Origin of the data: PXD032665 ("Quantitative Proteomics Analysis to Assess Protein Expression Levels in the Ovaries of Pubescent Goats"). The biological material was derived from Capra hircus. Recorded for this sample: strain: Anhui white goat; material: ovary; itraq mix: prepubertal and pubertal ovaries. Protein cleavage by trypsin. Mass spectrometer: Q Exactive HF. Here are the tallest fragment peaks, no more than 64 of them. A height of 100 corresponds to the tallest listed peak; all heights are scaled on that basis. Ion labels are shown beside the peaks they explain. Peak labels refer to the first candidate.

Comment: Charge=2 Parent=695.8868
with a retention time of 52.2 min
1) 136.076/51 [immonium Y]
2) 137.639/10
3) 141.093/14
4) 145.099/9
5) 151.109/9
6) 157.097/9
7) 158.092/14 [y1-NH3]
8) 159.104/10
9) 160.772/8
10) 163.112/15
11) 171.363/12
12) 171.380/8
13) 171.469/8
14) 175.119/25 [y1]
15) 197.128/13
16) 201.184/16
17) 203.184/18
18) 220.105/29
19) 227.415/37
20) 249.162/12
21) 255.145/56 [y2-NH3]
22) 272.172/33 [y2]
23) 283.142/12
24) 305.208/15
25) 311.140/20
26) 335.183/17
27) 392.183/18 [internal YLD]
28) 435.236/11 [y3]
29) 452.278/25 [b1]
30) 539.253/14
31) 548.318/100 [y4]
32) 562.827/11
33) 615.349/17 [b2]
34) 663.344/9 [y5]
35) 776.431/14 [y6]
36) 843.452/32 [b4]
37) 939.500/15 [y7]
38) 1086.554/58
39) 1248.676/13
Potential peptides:
1) [iTRAQ8plex]-FYLDLYPR [secure]
PTMs: an iTRAQ 8-plex tag on the N-terminus | Precursor mass error: -0.6 ppm | Intensity explained: 52% | Bond coverage: 7 of 7 | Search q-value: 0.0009 | Order not shown by the fragments: none